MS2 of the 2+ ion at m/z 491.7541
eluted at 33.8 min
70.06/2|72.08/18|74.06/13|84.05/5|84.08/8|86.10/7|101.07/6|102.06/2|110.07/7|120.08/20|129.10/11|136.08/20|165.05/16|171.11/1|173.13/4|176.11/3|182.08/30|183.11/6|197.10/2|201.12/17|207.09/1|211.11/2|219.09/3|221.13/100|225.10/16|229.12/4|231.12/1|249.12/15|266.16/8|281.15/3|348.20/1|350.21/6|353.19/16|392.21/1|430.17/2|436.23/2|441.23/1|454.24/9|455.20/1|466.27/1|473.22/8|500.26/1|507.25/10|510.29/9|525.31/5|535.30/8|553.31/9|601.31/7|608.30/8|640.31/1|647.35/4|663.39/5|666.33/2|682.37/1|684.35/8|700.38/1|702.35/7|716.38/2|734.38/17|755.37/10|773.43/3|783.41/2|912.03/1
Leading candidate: TFSHKTVY (firm, 99%)
Modifications: none; Explained intensity: 74%; Backbone bonds with an ion: 7 of 7; Protein's organism: Homo sapiens; Residues whose order the peaks leave open: none
Fragment ions: a2 221.13, y1 182.08, imm. Y 136.08, imm. F 120.08, imm. V 72.08, internal TV 201.12, y6 734.38, internal SHK 353.19, internal SH 225.10, b2 249.12, a1 74.06, y4 510.29, internal SHKT 454.24, internal HK 266.16, imm. K-NH3 84.08, b4 473.22, b6-H2O 684.35, imm. H 110.07, b6 702.35, b5 601.31, internal TV-H2O 183.11, y5 647.35, internal TV-CO 173.13, y2 281.15, y6-H2O 716.38, b7-H2O 783.41, internal SH-CO 197.10, b4-H2O 455.20, internal FSHK 500.26, y7(2+) 441.23, internal SH-H2O 207.09, b2-H2O 231.12, b7-H2O(2+) 392.21

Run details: The biological material was derived from Homo sapiens. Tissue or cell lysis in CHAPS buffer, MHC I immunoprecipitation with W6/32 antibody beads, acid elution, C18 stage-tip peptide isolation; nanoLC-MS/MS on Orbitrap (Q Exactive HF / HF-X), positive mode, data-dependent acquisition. Sample conditions: extract: MHC class I immunoprecipitated peptides. The peptides went into the measurement without being digested by a protease.